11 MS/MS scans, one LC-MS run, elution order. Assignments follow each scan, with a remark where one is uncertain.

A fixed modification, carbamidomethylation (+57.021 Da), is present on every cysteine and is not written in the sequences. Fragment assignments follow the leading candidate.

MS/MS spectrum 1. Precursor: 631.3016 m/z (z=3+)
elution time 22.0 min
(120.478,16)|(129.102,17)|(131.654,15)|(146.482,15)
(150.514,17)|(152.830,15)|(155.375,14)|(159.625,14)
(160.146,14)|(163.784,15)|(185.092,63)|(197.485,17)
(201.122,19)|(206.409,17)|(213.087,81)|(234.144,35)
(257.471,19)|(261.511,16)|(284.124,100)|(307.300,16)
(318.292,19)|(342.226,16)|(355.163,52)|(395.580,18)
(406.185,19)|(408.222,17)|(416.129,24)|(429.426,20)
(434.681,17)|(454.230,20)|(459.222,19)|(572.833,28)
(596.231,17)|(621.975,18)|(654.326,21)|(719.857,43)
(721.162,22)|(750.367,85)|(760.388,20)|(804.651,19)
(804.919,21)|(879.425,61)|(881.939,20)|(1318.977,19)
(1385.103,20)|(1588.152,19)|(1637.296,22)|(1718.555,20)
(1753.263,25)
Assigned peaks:
234.144 y2 +SK
750.367 y8
879.425 y9 +E
719.857 y13++
804.919 y15++ +AV
213.087 b2 +DP
284.124 b3 +A
355.163 b4 +A
454.230 b5 +V
129.102 y1-H2O
760.388 y14-H2O++
185.092 a2
201.122 internal VT
459.222 internal ESK[GG]
Peptide call: DPAAVTESK[GG]EGTEASASK
Estimated probability: 90%
Not ruled out: none close
Molecular formula: C76H126N22O34; Monoisotopic mass: 1890.8807 Da

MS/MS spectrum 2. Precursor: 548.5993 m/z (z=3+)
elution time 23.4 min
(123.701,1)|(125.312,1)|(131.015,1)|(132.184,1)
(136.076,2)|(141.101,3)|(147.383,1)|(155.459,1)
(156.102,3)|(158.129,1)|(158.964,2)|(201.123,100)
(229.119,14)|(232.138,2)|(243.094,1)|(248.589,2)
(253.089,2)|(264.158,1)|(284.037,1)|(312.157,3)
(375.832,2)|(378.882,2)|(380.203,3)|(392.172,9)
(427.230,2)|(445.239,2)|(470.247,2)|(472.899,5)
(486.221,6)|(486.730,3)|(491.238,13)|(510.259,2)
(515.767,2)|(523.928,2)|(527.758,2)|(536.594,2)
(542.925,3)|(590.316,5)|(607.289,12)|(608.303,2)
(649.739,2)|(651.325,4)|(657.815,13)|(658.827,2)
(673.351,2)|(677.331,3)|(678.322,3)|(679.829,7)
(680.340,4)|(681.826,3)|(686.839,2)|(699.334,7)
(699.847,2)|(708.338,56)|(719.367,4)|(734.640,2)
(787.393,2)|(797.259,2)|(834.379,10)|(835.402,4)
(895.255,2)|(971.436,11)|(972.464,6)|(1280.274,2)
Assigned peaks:
232.138 y2 +GR
392.172 y3 +C
491.238 y4 +V
590.316 y5 +V
834.379 y7 +DE
971.436 y8 +H
486.221 y8++
607.289 y9++ +K[GG]
657.815 y10++ +T
708.338 y11++ +T
510.259 y12+++ +I
229.119 b2 +DI
673.351 b5 +TTK[GG]
699.334 y11-H2O++
312.157 b3-H2O
201.123 a2
542.925 precursor-NH3+++
253.089 internal HD
380.203 internal K[GG]H
427.230 internal TTK[GG]-H2O
445.239 internal TTK[GG]
486.730 y8++ isotope
699.847 y11-H2O++ isotope
Peptide call: DITTK[GG]HDEVVCGR
Estimated probability: 99%
Not ruled out: none close
Molecular formula: C66H110N22O25S; Monoisotopic mass: 1642.7733 Da

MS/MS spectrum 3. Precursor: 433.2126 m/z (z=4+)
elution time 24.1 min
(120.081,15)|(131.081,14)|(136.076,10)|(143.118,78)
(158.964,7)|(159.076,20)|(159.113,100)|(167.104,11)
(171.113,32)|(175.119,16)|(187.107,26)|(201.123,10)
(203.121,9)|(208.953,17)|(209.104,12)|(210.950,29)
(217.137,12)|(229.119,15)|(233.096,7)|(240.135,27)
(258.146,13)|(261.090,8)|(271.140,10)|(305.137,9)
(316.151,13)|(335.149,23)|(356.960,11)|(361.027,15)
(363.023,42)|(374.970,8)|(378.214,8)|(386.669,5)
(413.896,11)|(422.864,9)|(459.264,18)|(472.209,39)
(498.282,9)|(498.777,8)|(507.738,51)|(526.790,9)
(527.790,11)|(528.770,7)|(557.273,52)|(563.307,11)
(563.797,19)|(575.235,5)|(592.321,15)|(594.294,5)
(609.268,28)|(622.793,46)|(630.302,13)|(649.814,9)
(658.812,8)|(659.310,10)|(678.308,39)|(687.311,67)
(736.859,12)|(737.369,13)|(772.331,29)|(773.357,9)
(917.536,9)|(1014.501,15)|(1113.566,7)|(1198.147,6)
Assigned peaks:
175.119 y1 +R
335.149 y2 +C
472.209 y3 +H
609.268 y4 +H
305.137 y4++
772.331 y5 +Y
386.669 y5++
507.738 y6++ +K[GG]
557.273 y7++ +V
622.793 y8++ +M
687.311 y9++ +E
171.113 b2 +VA
258.146 b3 +S
678.308 y9-H2O++
240.135 b3-H2O
143.118 a2
131.081 internal AS-CO
159.076 internal AS
159.113 internal SV-CO
187.107 internal SV
201.123 internal VE-CO
229.119 internal VE
233.096 internal EM-CO
261.090 internal EM
316.151 internal SVE
136.076 imm Y
Peptide call: VASVEMVK[GG]YHHCR
Estimated probability: 99%
Not ruled out: none close
Molecular formula: C73H116N24O21S2; Monoisotopic mass: 1728.8188 Da

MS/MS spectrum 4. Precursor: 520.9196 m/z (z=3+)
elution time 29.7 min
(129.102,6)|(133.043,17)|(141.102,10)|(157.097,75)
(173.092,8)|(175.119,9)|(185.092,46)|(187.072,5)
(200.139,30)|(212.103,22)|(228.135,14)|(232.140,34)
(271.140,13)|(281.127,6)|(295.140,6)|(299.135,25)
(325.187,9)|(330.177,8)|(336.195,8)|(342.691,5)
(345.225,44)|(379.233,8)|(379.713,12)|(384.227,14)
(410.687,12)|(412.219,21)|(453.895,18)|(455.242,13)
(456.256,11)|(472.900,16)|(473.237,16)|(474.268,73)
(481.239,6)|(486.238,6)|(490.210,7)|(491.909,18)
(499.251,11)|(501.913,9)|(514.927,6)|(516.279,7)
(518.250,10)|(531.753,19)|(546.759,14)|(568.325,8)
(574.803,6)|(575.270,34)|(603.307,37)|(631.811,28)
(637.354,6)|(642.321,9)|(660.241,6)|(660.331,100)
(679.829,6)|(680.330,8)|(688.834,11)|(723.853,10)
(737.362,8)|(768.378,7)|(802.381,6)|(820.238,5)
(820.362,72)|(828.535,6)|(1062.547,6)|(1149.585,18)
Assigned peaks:
175.119 y1 +R
232.140 y2 +G
345.225 y3 +L
474.268 y4 +E
603.307 y5 +E
660.331 y6 +G
820.362 y7 +C
410.687 y7++
531.753 y8++ +K[GG]
575.270 y9++ +S
631.811 y10++ +L
688.834 y11++ +N
737.362 y12++ +P
491.909 y12+++
185.092 b2 +SP
299.135 b3 +N
412.219 b4 +L
499.251 b5 +S
456.256 y4-H2O
642.321 y6-H2O
679.829 y11-H2O++
281.127 b3-H2O
481.239 b5-H2O
157.097 a2
271.140 a3
384.227 a4
187.072 internal GE
200.139 internal NL-CO
212.103 internal PN
228.135 internal NL
325.187 internal PNL
330.177 internal SK[GG]
490.210 internal SK[GG]C
133.043 imm C(cam)
680.330 y11-H2O++ isotope
Peptide call: SPNLSK[GG]CGEELGR
Estimated probability: 99%
Not ruled out: none close
Molecular formula: C62H105N21O24S; Monoisotopic mass: 1559.7362 Da

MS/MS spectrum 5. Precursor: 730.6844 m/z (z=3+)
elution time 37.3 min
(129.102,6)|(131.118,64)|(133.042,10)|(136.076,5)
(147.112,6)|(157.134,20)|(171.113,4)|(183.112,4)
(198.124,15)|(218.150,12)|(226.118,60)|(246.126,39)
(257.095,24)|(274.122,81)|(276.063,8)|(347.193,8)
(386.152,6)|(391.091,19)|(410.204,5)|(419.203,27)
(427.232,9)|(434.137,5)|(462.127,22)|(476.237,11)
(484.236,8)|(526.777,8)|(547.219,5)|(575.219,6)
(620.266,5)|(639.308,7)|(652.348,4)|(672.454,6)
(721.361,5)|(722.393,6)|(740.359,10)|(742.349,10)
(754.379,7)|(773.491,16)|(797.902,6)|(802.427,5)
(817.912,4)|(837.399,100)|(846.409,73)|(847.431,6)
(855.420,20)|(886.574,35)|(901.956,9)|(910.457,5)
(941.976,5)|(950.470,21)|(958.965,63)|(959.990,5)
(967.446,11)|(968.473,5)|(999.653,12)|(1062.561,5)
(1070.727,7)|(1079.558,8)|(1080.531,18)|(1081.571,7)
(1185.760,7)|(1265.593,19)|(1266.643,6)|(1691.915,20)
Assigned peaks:
147.112 y1 +K
218.150 y2 +A
347.193 y3 +E
476.237 y4 +E
837.399 y7 +PTY
419.203 y7++
1265.593 y11
846.409 y14++ +PSK[GG]
958.965 y16++ +PQ
274.122 b2 +LC
129.102 y1-H2O
410.204 y7-H2O++
246.126 a2
198.124 internal PQ-CO
226.118 internal PQ
386.152 internal CPQ
427.232 internal PSK[GG]
620.266 internal PTYEE
652.348 internal PQPSK[GG]
133.042 imm C(cam)
136.076 imm Y
Peptide call: LCPQPSK[GG]GEELPTYEEAK
Estimated probability: 99%
Not ruled out: none close
Molecular formula: C94H148N24O34S; Monoisotopic mass: 2189.0310 Da

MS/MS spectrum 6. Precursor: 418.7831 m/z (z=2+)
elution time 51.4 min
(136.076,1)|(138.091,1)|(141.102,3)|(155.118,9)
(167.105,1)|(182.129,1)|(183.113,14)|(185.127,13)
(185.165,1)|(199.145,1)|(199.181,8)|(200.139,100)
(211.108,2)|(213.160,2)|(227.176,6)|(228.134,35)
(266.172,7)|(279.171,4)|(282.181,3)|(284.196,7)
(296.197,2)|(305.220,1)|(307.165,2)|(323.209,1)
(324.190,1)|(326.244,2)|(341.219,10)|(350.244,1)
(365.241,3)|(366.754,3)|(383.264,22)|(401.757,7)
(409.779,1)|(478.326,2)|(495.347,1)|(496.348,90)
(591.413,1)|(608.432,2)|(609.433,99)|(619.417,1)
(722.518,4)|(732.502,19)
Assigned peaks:
341.219 y3 +PPK
227.176 b2 +II
496.348 b5 +IVG
323.209 y3-H2O
324.190 y3-NH3
478.326 b5-H2O
199.181 a2
409.779 precursor-H2O++
326.244 internal IIV
383.264 internal IIVG
Peptide call: IIIVGPPK
Estimated probability: 85%
Not ruled out: none close
Molecular formula: C41H73N9O9; Monoisotopic mass: 835.5531 Da

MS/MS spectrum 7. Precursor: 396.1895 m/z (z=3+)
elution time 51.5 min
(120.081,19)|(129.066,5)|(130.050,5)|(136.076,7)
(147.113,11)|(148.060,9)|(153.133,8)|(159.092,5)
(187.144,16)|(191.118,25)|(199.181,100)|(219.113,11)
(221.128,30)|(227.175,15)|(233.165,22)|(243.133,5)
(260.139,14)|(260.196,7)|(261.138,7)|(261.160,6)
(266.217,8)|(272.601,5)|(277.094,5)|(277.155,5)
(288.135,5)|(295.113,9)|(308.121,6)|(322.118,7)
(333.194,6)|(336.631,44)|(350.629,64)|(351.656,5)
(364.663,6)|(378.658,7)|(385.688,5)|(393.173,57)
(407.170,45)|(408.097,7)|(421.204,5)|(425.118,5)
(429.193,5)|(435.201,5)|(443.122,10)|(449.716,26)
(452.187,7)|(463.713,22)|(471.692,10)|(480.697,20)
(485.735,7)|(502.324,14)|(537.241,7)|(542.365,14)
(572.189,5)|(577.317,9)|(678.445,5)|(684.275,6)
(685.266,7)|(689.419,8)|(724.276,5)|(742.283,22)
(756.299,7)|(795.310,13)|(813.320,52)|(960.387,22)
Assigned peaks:
147.113 y1 +K
260.196 y2 +L
187.144 y3++ +L
502.324 y4 +E
Peptide call: EDEHSSELLK
Estimated probability: 80%
Not ruled out: none close

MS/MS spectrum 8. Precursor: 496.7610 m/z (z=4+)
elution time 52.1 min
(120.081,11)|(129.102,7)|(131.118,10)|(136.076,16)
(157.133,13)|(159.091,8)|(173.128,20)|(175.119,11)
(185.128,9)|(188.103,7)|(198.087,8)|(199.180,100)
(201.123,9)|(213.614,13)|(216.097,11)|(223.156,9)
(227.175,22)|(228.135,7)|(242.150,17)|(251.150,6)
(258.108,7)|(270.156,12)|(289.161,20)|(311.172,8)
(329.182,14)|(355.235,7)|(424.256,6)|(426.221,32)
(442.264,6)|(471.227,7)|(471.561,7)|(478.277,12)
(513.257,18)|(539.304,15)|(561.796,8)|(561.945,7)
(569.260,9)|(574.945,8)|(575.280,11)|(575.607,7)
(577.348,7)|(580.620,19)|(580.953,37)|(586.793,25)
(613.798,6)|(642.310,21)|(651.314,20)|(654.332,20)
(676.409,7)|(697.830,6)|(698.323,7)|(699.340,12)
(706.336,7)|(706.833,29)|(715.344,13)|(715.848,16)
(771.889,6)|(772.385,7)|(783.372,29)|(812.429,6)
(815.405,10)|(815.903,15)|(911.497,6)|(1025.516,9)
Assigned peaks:
175.119 y1 +R
289.161 y2 +N
426.221 y3 +H
213.614 y3++
539.304 y4 +I
270.156 y4++
654.332 y5 +D
783.372 y6 +E
1025.516 y7 +K[GG]
513.257 y7++
586.793 y8++ +F
651.314 y9++ +E
715.344 y10++ +Q
771.889 y11++ +L
815.405 y12++ +S
227.175 b2 +LI
355.235 b3 +Q
442.264 b4 +S
642.310 y9-H2O++
706.336 y10-H2O++
706.833 y10-NH3++
424.256 b4-H2O
199.180 a2
173.128 internal SL-CO
188.103 internal QS-CO
198.087 internal QS-H2O
201.123 internal SL
216.097 internal QS
223.156 internal IH-CO
242.150 internal IQ
251.150 internal IH
258.108 internal QE
311.172 internal IQS-H2O
329.182 internal IQS
120.081 imm F
715.848 y10++ isotope
772.385 y11++ isotope
815.903 y12++ isotope
Peptide call: LIQSLQEFK[GG]EDIHNR
Estimated probability: 99%
Not ruled out: none close
Molecular formula: C86H138N26O28; Monoisotopic mass: 1983.0174 Da

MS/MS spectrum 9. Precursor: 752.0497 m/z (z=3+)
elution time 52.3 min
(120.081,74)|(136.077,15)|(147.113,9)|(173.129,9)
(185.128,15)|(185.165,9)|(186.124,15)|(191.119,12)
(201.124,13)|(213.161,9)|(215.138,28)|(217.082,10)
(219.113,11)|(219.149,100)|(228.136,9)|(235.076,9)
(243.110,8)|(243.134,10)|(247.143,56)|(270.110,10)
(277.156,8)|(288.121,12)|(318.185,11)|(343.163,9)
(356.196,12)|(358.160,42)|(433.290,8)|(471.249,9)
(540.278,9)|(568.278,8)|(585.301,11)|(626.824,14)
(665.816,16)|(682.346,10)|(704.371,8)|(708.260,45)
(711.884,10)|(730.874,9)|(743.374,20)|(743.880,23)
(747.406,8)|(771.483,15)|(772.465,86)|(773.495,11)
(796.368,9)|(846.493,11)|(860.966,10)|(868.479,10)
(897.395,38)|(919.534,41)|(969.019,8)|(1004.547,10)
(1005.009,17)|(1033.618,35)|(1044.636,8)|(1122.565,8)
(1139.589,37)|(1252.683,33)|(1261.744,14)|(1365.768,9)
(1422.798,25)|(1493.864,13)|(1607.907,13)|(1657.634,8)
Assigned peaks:
147.113 y1 +K
796.368 y6
897.395 y7 +T
1139.589 y8 +K[GG]
1252.683 y9 +I
626.824 y9++
1365.768 y10 +I
1422.798 y11 +G
711.884 y11++
747.406 y12++ +A
860.966 y14++ +LN
969.019 y16++ +SE
1004.547 y17++ +A
247.143 b2 +VF
318.185 b3 +A
1122.565 y8-NH3
743.374 b7-H2O
219.149 a2
243.110 internal NAG
270.110 internal ASE-H2O
288.121 internal ASE
356.196 internal LNAG
120.081 imm F
136.077 imm Y
Peptide call: VFASELNAGIIK[GG]TDQNYEK
Estimated probability: 98%
Not ruled out: none close
Molecular formula: C99H156N26O34; Monoisotopic mass: 2253.1277 Da

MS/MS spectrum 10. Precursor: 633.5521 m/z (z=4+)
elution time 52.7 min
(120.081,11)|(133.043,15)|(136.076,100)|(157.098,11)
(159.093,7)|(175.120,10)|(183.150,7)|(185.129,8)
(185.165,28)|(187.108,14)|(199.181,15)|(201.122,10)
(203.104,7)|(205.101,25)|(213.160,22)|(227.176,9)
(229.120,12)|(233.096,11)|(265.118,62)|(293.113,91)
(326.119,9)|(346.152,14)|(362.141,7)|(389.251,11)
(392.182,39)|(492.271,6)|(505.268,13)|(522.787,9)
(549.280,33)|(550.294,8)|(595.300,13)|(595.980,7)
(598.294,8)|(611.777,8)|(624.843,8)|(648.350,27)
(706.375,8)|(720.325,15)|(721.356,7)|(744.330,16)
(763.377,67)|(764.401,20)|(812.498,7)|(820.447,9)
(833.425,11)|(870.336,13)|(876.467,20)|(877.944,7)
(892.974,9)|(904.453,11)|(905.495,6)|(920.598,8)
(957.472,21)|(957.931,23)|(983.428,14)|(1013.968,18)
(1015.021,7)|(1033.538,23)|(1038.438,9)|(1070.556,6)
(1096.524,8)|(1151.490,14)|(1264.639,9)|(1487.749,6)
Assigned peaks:
389.251 y2 +K[GG]K
549.280 y3 +C
648.350 y4 +V
763.377 y5 +D
876.467 y6 +I
1013.968 y16++
293.113 b2 +YE
392.182 b3 +V
505.268 b4 +L
744.330 b12++
265.118 a2
185.129 internal AI
185.165 internal VL-CO
199.181 internal LL-CO
201.122 internal EV-CO
213.160 internal VL
227.176 internal LL
229.120 internal EV
133.043 imm C(cam)
136.076 imm Y
Peptide call: YEVLLCVQDHDDPAIDVCK[GG]K
Estimated probability: 70%
Not ruled out: YEVLLCVQDHDDPAIDVCKK[GG] - 20%
Localization is not certain.

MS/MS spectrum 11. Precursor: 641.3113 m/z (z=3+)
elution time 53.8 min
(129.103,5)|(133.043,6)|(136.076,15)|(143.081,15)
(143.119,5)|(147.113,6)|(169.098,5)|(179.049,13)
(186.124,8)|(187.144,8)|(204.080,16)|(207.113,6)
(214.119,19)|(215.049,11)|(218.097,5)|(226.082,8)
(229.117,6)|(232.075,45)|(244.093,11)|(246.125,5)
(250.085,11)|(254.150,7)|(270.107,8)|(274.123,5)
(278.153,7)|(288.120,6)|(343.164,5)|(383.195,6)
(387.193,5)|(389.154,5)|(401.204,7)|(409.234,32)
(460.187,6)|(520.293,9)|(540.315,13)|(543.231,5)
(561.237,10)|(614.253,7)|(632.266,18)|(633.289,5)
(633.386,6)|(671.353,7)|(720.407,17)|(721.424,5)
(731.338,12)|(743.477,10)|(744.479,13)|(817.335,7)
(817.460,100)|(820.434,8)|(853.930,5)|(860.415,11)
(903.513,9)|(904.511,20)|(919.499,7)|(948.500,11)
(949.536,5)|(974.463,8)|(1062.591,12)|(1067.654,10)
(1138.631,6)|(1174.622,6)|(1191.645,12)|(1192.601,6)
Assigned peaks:
147.113 y1 +K
278.153 y2 +M
520.293 y3 +K[GG]
720.407 y5 +SL
817.460 y6 +P
409.234 y6++
948.500 y7 +M
232.075 b2 +AC
460.187 b4 +LD
561.237 b5 +T
632.266 b6 +A
731.338 b7 +V
129.103 y1-H2O
543.231 b5-H2O
614.253 b6-H2O
204.080 a2
226.082 internal EN-H2O
229.117 internal LD
244.093 internal EN
246.125 internal CL-CO
270.107 internal DTA-H2O
274.123 internal CL
288.120 internal DTA
343.164 internal VEN
387.193 internal DTAV
389.154 internal CLD
401.204 internal LDTA
540.315 internal PSLK[GG]
671.353 internal PSLK[GG]M
133.043 imm C(cam)
Peptide call: ACLDTAVENMPSLK[GG]MK
Estimated probability: 99%
Not ruled out: none close
Molecular formula: C79H136N22O27S3; Monoisotopic mass: 1920.9107 Da

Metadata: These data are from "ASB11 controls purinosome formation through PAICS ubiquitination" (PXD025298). Species of origin: Homo sapiens. Sample conditions: material: kidney cells; treatment: proteasome inhibitor MG132; dose: 1 mM; time: 16 hours; medium: SILAC DMEM with 10% dialyzed fetal bovine serum; extract: K-ε-GG ubiquitin remnant peptide enrichment; method: SILAC (heavy Arg10/Lys6 vs light), Orbitrap Elite; silac mix: ASB11 overexpression (heavy) vs empty vector (light). Proteolytic enzyme: trypsin. Fragmentation was done with HCD.